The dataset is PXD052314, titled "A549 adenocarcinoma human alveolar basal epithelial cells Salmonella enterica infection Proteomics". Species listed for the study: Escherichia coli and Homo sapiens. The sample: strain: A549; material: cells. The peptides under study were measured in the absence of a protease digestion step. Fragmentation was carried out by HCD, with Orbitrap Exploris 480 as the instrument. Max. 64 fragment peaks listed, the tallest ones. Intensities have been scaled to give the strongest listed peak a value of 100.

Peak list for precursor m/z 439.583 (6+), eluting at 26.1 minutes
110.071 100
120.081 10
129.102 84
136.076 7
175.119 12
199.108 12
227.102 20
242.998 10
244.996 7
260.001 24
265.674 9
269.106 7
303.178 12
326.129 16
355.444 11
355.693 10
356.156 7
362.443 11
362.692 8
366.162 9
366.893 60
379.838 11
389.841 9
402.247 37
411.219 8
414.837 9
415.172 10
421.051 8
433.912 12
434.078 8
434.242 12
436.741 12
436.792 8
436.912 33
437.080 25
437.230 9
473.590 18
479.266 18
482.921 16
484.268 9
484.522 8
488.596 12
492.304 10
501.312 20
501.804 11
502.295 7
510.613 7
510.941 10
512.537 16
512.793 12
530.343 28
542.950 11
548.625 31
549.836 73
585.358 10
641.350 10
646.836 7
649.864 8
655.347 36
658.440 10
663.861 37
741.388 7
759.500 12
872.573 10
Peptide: KNSQKIDRLDGAHAPELTKKVQR
Confidence: 0.90
Molecular formula: C112H194N38O35 | Calculated mass: 2631.4569 Da | Matched intensity: 52% | Source protein: Glutaredoxin-3 (GLRX3, O76003) | Protein positions: 92-114 | Order not shown by the fragments: K1-A12, L17-T18
Matched peaks: y(1) at 175.12, y(2) at 303.18, y(3) at 402.25, y(4) at 530.34, y(4)++ at 265.67, y(5) at 658.44, y(7) at 872.57, y(7)++ at 436.79, y(8)++ at 501.31, y(9)++ at 549.84, y(9)+++ at 366.89, y(10)++ at 585.36, b(12)++ at 663.86, b(13)+++ at 488.60, y(8)-H2O++ at 492.30, b(12)-NH3++ at 655.35, prec-NH3^6 at 436.74, int(PE-CO) at 199.11, int(PE) at 227.10, immonium H at 110.07, prec-NH3^6 13C at 436.91, prec-NH3^6 13C2 at 437.08